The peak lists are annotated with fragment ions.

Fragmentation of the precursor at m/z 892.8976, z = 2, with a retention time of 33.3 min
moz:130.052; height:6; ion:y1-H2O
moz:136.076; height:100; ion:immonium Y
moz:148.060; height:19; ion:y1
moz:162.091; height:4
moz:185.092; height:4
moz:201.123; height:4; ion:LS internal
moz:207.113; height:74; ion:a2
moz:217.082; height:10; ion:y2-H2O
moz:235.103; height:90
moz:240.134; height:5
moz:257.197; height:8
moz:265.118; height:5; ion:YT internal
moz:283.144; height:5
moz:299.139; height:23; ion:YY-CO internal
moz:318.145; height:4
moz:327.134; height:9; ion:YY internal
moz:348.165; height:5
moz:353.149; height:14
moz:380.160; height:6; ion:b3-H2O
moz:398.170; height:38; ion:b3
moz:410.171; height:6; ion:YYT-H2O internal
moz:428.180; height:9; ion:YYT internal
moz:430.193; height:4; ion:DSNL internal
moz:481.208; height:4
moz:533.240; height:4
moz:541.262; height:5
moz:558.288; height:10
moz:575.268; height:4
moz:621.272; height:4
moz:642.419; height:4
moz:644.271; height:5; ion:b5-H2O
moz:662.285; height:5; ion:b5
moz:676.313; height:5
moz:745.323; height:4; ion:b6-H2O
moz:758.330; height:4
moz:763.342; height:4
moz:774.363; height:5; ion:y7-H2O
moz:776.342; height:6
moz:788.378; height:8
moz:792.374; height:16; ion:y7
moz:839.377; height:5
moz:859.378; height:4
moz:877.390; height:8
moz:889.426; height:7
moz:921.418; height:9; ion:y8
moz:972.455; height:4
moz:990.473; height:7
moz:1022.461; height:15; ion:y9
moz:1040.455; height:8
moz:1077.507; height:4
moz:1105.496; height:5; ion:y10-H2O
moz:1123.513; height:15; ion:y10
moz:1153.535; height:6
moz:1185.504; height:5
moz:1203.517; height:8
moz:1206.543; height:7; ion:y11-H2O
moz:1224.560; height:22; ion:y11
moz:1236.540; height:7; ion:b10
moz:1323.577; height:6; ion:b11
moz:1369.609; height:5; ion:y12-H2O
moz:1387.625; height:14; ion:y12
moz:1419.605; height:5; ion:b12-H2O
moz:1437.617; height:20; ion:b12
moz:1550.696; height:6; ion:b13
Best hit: SFYYTTTEKDSNLSE, 99%
Mods: none
Elemental formula: C78H113N17O31
Explained intensity: 65%
Protein: Large ribosomal subunit protein bL32c (rpl32, Q6YXQ4)
Location: 45-59
Measured neutral mass: 1783.781 Da
Residues the ladder does not order: S1-Y3, K9-D10

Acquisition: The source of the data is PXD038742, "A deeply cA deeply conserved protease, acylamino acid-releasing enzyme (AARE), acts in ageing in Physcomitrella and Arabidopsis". Sample details: organism: Physcomitrella patens. The peptides come from proteins digested with trypsin. Data acquired on Q Exactive.